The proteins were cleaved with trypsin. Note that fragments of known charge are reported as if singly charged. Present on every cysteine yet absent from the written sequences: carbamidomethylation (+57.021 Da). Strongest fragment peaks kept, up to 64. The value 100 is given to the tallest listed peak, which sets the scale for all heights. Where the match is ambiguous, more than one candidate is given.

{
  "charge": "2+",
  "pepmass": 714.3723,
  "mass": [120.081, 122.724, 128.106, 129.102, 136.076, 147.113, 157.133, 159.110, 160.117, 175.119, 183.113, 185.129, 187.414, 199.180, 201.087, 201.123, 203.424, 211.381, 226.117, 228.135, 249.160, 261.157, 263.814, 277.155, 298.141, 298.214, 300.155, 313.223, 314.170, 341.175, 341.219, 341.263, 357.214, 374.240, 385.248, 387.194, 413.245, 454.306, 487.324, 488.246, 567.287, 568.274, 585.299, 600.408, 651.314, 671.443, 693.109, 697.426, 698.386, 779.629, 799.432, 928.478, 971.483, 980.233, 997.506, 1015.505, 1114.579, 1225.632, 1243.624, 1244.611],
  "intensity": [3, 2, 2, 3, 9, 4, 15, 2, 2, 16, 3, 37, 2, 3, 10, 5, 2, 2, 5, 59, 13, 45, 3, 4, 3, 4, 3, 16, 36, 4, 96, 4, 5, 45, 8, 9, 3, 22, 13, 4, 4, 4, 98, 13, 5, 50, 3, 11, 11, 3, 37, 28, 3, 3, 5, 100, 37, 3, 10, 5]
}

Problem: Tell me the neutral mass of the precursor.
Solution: From (m/z − 1.00728) × 2 we get 1426.730 Da.

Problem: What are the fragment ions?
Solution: 1015.505 y9 | 585.299 y5 | 799.432 y7 | 1114.579 y10 | 185.129 b2 | 314.170 b3 | 928.478 y8 | 175.119 y1 | 157.133 a2 | 698.386 y6 | 1243.624 y11 | 201.087 AE internal | 387.194 y3 | 385.248 a4 | 997.506 y9-H2O | 567.287 y5-H2O | 568.274 y5-NH3 | 488.246 y4 | 413.245 b4 | 300.155 AEV internal

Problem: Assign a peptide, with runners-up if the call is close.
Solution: LAEVSETIPTPDR (confidence 99%)

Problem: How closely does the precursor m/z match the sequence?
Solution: By calculation the m/z is 714.3725, which means an error of -0.2 ppm.

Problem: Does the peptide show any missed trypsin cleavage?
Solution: Zero missed sites.

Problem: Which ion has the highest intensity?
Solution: m/z 1015.505, ion y9, the last 9 residues (SETIPTPDR), charge 1+.

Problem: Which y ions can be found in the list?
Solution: y1, y3, y4, y5, y6, y7, y8, y9, y10 and y11.